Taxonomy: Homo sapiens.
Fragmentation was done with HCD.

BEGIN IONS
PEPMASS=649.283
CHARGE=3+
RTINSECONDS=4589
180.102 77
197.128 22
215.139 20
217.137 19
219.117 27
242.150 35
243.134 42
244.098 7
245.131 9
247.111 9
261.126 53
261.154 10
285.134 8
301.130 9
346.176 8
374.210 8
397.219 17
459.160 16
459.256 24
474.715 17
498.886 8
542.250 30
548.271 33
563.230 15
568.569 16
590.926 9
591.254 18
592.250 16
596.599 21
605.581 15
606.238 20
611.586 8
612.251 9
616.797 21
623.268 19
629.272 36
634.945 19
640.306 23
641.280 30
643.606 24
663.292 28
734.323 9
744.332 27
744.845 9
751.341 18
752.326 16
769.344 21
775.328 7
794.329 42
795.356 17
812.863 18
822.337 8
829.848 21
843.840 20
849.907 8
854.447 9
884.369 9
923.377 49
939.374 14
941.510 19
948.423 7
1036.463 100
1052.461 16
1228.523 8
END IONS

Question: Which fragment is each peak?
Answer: 397.219 is y3, 640.306 is y5, 769.344 is y6, 884.369 is y7, 744.332 is y12²⁺, 812.863 is y13²⁺, 542.250 is y13³⁺, 596.599 is y14³⁺, 459.160 is b3, 606.238 is b4, 734.323 is b5, 948.423 is b7, 474.715 is b7²⁺, 775.328 is b12²⁺, 843.840 is b13²⁺, 242.150 is y2-H2O, 243.134 is y2-NH3, 623.268 is y5-NH3, 751.341 is y6-H2O, 752.326 is y6-NH3, 643.606 is parent-NH3³⁺

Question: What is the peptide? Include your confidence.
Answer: [Carbamyl]-DYHFKVDNDENEHQL
Est. probability: 0.99